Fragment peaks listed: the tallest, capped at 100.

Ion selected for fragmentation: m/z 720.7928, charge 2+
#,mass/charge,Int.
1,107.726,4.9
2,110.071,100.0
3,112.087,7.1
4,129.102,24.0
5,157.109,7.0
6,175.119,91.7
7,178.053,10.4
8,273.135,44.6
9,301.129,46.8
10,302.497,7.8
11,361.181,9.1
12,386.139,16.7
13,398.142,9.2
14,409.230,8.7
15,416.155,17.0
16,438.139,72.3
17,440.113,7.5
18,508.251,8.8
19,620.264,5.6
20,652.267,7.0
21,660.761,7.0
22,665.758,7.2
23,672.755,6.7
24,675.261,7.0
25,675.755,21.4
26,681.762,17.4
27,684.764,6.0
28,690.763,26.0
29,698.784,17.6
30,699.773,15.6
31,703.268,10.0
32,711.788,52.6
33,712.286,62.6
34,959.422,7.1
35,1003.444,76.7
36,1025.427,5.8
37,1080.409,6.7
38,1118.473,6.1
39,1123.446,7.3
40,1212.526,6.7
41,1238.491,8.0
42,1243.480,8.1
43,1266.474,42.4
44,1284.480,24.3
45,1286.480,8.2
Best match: HYDGSYSTFGER + a sodium ion in place of a proton (+21.982 Da) (site open) 90%
Source protein: Alpha-2-macroglobulin (A2M, P01023) | Species: Homo sapiens
Marked peaks: 110.07 -> imm(H); 112.09 -> imm(R-NH3); 157.11 -> y1-H2O; 175.12 -> y1; 273.14 -> a2; 301.13 -> b2; 361.18 -> y3; 438.14 -> b3; 508.25 -> y4; 652.27 -> y11++; 711.79 -> p-H2O++; 712.29 -> p-NH3++; 1003.44 -> y9; 1080.41 -> b9; 1123.45 -> y10-NH3; 1266.47 -> b11; 1286.48 -> y11-NH3

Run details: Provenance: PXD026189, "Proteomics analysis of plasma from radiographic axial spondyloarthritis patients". Sample source (organism): Homo sapiens. Recorded for this sample: material: depleted plasma; treatment: adalimumab; clinical group: axial spondyloarthritis, responder. Protein cleavage by trypsin. Run on Q Exactive HF.